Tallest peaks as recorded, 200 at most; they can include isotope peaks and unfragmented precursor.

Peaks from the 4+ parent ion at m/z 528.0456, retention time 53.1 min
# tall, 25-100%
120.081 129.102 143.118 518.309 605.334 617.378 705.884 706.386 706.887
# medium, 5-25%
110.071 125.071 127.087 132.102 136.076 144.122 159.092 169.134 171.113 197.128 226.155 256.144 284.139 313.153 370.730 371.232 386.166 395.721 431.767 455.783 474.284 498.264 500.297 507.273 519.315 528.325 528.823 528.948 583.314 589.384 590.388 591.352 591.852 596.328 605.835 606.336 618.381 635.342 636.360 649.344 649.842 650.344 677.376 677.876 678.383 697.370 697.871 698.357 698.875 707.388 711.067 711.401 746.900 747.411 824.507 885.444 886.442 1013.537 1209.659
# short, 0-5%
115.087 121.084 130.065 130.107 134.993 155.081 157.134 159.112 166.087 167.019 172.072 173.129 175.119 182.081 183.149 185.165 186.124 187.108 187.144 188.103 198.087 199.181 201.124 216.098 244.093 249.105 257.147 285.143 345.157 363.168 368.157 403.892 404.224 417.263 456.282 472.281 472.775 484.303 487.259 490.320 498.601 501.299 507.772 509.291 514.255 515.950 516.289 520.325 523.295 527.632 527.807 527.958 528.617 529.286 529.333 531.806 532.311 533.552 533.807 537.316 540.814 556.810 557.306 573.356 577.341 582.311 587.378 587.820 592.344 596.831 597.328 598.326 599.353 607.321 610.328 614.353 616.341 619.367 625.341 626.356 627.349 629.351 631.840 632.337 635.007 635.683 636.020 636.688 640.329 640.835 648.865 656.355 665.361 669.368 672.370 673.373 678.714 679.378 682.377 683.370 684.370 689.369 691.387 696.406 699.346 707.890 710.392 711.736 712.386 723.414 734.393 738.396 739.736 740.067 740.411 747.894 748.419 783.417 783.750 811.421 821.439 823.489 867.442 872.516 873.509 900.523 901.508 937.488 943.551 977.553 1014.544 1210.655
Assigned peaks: 249.105 y2 | 386.166 y3 | 627.349 y5 | 885.444 y8 | 1013.537 y9 | 507.273 y9²⁺ | 556.810 y10²⁺ | 1209.659 y11 | 605.334 y11²⁺ | 403.892 y11³⁺ | 746.900 y13²⁺ | 498.264 y13³⁺ | 417.263 b3 | 518.309 b4 | 617.378 b5 | 368.157 y3-H2O | 596.328 y11-H2O²⁺ | 689.369 y12-H2O²⁺ | 127.087 b2-NH3²⁺ | 500.297 b4-H2O | 589.384 a5 | 110.071 imm(H) | 120.081 imm(F) | 159.092 imm(W) | 121.084 imm(F)+i | 404.224 y11³⁺+i | 498.601 y13³⁺+i | 501.299 b4-H2O+i | 507.772 y9²⁺+i | 519.315 b4+i | 590.388 a5+i | 596.831 y11-H2O²⁺+i | 597.328 y11-H2O²⁺+2i | 605.835 y11²⁺+i | 606.336 y11²⁺+2i | 618.381 b5+i | 886.442 y8+i | 1014.544 y9+i | 1210.655 y11+i
Candidate peptides:
- RLFTVPWPVKGSNIKHTE: secure, 99%
Modifications: none; Elemental formula: C98H153N27O25; Calculated monoisotopic mass: 2108.1531 Da; Mass error: +0.1 ppm; Matched intensity: 27%; Bond coverage: 10 of 17; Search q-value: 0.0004; From protein: Alpha-ketoglutarate-dependent dioxygenase FTO (FTO, Q9C0B1); Position in protein: 112-129; Neutral mass: 2108.153 Da; Stretches of unproven order: R1-F3, P6-W7, G11-N13, I14-K15, T17-E18

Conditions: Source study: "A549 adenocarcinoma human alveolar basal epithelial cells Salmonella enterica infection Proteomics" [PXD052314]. Species listed for the study: Escherichia coli and Homo sapiens. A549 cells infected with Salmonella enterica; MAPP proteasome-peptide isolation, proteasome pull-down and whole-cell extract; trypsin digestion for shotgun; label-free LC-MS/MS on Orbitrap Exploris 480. Conditions of this sample: strain: A549; material: cells. Protease: none. Run on Orbitrap Exploris 480, fragmented with HCD.